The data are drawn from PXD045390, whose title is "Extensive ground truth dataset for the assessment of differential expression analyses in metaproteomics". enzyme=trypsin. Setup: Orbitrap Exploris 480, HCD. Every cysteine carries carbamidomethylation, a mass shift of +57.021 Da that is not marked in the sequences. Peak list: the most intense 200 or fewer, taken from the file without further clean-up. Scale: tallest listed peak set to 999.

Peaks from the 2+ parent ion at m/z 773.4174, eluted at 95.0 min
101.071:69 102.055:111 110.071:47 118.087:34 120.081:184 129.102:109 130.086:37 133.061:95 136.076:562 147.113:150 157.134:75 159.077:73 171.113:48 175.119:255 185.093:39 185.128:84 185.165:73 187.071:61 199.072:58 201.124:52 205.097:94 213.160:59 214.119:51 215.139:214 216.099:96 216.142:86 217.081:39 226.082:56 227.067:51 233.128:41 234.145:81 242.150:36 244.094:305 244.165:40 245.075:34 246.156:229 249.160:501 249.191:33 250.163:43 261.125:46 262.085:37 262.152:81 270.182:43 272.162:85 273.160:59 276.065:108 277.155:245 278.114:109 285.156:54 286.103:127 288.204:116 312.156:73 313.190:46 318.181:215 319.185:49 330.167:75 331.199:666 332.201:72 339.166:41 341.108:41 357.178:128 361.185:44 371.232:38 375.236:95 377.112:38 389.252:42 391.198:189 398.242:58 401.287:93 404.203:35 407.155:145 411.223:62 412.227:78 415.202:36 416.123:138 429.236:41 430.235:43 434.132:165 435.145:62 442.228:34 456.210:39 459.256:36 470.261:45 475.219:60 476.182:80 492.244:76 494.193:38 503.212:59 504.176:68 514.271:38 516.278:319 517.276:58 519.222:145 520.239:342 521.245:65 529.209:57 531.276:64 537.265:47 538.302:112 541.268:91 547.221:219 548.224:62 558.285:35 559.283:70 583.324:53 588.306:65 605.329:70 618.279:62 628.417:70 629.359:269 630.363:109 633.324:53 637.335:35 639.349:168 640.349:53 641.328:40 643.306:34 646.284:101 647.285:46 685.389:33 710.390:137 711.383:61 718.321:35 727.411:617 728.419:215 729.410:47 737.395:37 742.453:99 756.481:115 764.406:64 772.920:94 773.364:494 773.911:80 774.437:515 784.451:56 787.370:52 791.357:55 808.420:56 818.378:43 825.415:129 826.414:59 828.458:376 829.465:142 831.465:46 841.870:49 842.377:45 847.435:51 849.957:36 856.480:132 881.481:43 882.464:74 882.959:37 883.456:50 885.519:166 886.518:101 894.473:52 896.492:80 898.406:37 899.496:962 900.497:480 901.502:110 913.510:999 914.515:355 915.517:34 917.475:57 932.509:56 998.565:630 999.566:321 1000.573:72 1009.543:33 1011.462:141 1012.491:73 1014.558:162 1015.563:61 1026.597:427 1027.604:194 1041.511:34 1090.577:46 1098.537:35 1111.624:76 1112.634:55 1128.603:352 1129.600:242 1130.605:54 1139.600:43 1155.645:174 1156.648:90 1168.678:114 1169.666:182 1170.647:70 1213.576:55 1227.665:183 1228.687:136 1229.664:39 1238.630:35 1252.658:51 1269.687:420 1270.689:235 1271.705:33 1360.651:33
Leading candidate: LYNEIGNILGQPSK
Estimated confidence: likely
Other possibilities: LYNEIGNLLGQPSK - unlikely
I/L variants: identical fragment masses.
Peak labels (first sequence): 147.11 is y1 +K, 234.15 is y2 +S, 331.20 is y3 +P, 459.26 is y4 +Q, 516.28 is y5 +G, 629.36 is y6 +L, 742.45 is y7 +I, 856.48 is y8 +N, 913.51 is y9 +G, 1026.60 is y10 +I, 1155.65 is y11 +E, 1269.69 is y12 +N, 277.16 is b2 +LY, 391.20 is b3 +N, 520.24 is b4 +E, 633.32 is b5 +I, 917.48 is b8 +GNI, 129.10 is y1-H2O, 130.09 is y1-NH3, 313.19 is y3-H2O, 442.23 is y4-NH3, 896.49 is y9-NH3, 1252.66 is y12-NH3, 503.21 is b4-NH3, 787.37 is b7-NH3, 249.16 is a2, 492.24 is a4, 605.33 is a5, 764.41 is precursor-H2O^2, 285.16 is internal-IGN, 339.17 is internal-NEI-H2O, 357.18 is internal-NEI, 398.24 is internal-IGNI, 407.16 is internal-YNE, 101.07 is imm(Q), 102.06 is imm(E), 136.08 is imm(Y), 250.16 is a2 isotope, 332.20 is y3 isotope, 517.28 is y5 isotope, 521.25 is b4 isotope, 630.36 is y6 isotope, 914.52 is y9 isotope, 915.52 is y9 2nd isotope, 1027.60 is y10 isotope, 1156.65 is y11 isotope, 1270.69 is y12 isotope
Another precursor seems to contribute: DCTGLVATPGLVDAR [z=2] - 175.12 is y1, 246.16 is y2, 276.07 is b2, 361.19 is y3, 377.11 is b3, 434.13 is b4, 547.22 is b5, 646.28 is b6, 727.41 is y7, 828.46 is y8, 899.50 is y9, 998.57 is y10